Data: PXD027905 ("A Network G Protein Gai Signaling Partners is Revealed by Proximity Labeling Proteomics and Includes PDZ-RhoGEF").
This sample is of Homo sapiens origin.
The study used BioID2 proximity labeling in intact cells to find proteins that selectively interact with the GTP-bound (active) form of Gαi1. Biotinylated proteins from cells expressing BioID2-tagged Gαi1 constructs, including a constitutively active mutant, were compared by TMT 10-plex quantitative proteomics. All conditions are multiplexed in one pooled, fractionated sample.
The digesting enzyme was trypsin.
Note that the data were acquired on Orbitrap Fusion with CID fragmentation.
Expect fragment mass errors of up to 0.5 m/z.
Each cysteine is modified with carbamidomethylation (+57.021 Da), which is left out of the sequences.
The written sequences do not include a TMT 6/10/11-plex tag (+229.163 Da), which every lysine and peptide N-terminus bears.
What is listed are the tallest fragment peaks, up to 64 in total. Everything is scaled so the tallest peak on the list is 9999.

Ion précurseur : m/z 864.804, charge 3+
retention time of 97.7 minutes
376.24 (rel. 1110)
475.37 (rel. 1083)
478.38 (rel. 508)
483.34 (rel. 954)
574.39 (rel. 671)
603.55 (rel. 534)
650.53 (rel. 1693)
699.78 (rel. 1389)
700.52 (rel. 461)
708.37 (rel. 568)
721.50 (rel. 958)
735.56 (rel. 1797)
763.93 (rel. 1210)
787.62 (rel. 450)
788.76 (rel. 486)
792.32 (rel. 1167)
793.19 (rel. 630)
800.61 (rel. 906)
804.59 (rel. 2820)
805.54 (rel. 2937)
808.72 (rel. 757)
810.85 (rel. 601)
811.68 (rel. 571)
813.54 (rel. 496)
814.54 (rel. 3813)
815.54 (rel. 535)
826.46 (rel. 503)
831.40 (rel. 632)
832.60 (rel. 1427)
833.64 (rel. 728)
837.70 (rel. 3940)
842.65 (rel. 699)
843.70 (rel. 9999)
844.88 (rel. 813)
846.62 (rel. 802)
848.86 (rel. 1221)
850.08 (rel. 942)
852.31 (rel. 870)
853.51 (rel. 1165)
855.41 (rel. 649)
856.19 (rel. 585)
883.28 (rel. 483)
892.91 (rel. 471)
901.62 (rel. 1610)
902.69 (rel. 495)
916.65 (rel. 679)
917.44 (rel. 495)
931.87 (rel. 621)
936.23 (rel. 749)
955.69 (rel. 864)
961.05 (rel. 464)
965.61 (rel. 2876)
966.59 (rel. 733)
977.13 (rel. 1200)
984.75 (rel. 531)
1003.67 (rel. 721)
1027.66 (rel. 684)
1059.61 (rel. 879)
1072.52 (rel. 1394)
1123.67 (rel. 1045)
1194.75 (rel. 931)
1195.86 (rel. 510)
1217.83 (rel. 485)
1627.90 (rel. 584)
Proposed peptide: RGHVFEESQVAGTPM(ox)FVVK (99%)
Modified residues: oxidation on M15
Chemical formula: C111[13C]8H188N28[15N]2O32S
Share of listed intensity explained: 37%
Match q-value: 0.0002
Source protein: Elongation factor 2 (EEF2, P13639)
Taxon: Homo sapiens
Measured neutral mass: 2591.390 Da
Order not fixed by the main ion series: R1-F5, E7-Q9, P14-M15
Fragment assignments: {"376.24": "y1", "475.37": "y2", "478.38": "b6^2", "483.34": "y6^2", "574.39": "y3", "650.53": "b9^2", "699.78": "b10^2", "721.50": "y4", "735.56": "b11^2", "763.93": "b12^2", "805.54": "b13-H2O^2", "814.54": "b13^2", "826.46": "b5", "955.69": "b6", "965.61": "y6", "966.59": "y6 13C", "1059.61": "b17^2", "1123.67": "y8", "1194.75": "y9", "1195.86": "y9 13C", "1627.90": "b13"}